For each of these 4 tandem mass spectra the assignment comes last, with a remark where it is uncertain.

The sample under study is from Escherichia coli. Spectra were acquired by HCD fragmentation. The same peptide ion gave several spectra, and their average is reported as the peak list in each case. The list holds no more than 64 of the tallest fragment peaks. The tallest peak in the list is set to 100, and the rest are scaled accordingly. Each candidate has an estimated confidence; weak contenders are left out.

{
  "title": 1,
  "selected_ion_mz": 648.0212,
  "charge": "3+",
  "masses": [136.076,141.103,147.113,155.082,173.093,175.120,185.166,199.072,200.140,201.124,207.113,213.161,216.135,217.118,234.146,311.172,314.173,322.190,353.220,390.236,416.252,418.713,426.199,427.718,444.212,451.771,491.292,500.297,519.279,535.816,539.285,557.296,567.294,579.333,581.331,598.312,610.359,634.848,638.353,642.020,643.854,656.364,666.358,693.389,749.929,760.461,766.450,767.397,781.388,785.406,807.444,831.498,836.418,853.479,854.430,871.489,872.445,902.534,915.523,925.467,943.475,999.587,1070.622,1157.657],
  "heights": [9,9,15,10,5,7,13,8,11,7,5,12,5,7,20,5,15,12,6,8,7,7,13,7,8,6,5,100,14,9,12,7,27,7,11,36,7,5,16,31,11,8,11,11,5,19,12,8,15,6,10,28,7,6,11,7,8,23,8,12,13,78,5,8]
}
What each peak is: y1 147.11 | a2 173.09 | int. LV-CO 185.17 | int. AK 200.14 | int. LV 213.16 | y2-H2O 216.14 | y2-NH3 217.12 | y2 234.15 | b3-H2O 311.17 | int. PAAL 353.22 | y4 390.24 | y8(2+) 416.25 | b4-H2O 426.20 | b8-H2O(2+) 427.72 | b4 444.21 | y9(2+) 451.77 | y10-H2O(2+) 491.29 | y10(2+) 500.30 | y5 519.28 | y11(2+) 535.82 | b5-H2O 539.29 | b5 557.30 | y12(2+) 579.33 | y17(3+) 581.33 | int. PAALKE 610.36 | y13-H2O(2+) 634.85 | b6-H2O 638.35 | precursor-H2O(3+) 642.02 | y13(2+) 643.85 | b6 656.36 | y14(2+) 693.39 | y15(2+) 749.93 | y7 760.46 | b7-H2O 767.40 | b7 785.41 | y16(2+) 807.44 | y8 831.50 | b8-H2O 854.43 | y17(2+) 871.49 | b8 872.45 | y9 902.53 | b9-H2O 925.47 | b9 943.48 | y10 999.59 | y11 1070.62 | y12 1157.66
Putative peptide: EAKDLVESAPAALKEGVSK (99%)
Calculated monoisotopic mass: 1941.0419 Da

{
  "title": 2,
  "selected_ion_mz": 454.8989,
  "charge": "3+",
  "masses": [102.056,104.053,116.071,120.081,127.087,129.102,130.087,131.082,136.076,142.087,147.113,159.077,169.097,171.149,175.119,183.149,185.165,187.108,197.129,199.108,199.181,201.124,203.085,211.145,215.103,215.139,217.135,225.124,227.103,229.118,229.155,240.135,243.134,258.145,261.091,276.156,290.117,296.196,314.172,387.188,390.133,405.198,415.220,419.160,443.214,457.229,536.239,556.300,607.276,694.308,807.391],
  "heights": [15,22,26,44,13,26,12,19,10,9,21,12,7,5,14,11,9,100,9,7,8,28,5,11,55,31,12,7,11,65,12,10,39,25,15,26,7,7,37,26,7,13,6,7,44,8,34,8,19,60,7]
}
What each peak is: imm E 102.06 | imm M 104.05 | y1-H2O 129.10 | y1-NH3 130.09 | int. SA-CO 131.08 | y1 147.11 | int. SA 159.08 | a2 187.11 | int. IS 201.12 | int. AM 203.09 | b2 215.10 | int. EL-CO 215.14 | int. EL-H2O 225.12 | int. VE 229.12 | int. EL 243.13 | y2-H2O 258.15 | int. ME 261.09 | y2 276.16 | int. SAM 290.12 | b3 314.17 | y3-H2O 387.19 | int. MEE 390.13 | y3 405.20 | a4 415.22 | int. SAME 419.16 | b4 443.21 | y4 536.24 | b5 556.30 | y5 607.28 | y6 694.31 | y7 807.39
Putative peptide: DVVELISAMEEK (99%)
Calculated monoisotopic mass: 1361.6748 Da

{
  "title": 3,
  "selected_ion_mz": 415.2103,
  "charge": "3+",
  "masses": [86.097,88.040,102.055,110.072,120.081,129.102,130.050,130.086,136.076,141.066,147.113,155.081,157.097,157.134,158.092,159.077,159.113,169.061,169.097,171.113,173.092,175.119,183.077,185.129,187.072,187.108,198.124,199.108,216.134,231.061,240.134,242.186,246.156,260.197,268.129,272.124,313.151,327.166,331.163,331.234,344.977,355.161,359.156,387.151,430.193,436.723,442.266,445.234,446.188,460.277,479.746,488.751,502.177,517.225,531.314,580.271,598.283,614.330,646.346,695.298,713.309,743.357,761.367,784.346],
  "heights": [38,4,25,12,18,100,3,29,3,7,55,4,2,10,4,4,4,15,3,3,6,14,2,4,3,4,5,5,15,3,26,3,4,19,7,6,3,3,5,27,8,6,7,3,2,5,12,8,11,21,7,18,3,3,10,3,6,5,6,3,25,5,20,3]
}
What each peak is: imm L/I 86.10 | imm D 88.04 | imm E 102.06 | y1-H2O 129.10 | y1-NH3 130.09 | a2 141.07 | y1 147.11 | int. GV 157.10 | int. AL-CO 157.13 | int. DA-CO 159.08 | int. VS-CO 159.11 | b2 169.06 | int. VS-H2O 169.10 | int. AL 185.13 | int. DA 187.07 | int. VS 187.11 | int. SK-H2O 198.12 | int. SK 216.13 | int. DD 231.06 | a3 240.13 | y2-H2O 242.19 | y2 260.20 | b3 268.13 | int. AEA 272.12 | int. SKD-H2O 313.15 | a4 327.17 | int. SKD 331.16 | y3 331.23 | b4 355.16 | int. KDD 359.16 | int. DAEA 387.15 | int. KDDA 430.19 | y8-NH3(2+) 436.72 | y4-H2O 442.27 | y8(2+) 445.23 | int. SKDD 446.19 | y4 460.28 | y9-H2O(2+) 479.75 | y9(2+) 488.75 | y5 531.31 | b6-H2O 580.27 | b6 598.28 | y6 646.35 | b7-H2O 695.30 | b7 713.31 | y7-H2O 743.36 | y7 761.37 | b8 784.35
Putative peptide: E(pyro)GVSKDDAEALK (99%)
Calculated monoisotopic mass: 1242.6092 Da

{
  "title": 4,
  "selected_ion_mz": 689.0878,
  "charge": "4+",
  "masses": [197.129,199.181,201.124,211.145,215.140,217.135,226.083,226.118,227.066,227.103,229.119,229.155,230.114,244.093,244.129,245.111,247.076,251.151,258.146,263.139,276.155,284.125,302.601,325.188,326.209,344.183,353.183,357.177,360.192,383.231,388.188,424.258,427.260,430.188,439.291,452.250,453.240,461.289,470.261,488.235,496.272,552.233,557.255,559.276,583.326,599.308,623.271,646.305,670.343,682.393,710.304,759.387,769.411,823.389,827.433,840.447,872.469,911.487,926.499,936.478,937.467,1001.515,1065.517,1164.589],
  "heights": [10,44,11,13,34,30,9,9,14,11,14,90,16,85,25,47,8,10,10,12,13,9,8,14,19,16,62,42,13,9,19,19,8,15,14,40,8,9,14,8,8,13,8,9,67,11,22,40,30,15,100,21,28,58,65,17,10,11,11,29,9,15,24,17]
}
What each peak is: b2-H2O 226.08 | b2-NH3 227.07 | b2 244.09 | y2-H2O 258.15 | y2 276.16 | b3 357.18 | int. IIEA 427.26 | b4-H2O 452.25 | b4-NH3 453.24 | b4 470.26 | y4-CH4SO 488.24 | y4 552.23 | y5-CH4SO 559.28 | b5 599.31 | y5 623.27 | y6-CH4SO 646.31 | b6 670.34 | y6 710.30 | y7-CH4SO 759.39 | b7 769.41 | y7 823.39 | b8 840.45 | y8-CH4SO 872.47 | b9 911.49 | y8 936.48 | y8 13C 937.47 | y9-CH4SO 1001.52 | y9 1065.52 | y10 1164.59
Putative peptide: DQIIEAVAAM(ox)SVMDVVELISAM(ox)EEK (55%) / DQIIEAVAAMSVM(ox)DVVELISAM(ox)EEK (45%)
The peaks do not settle the modification site.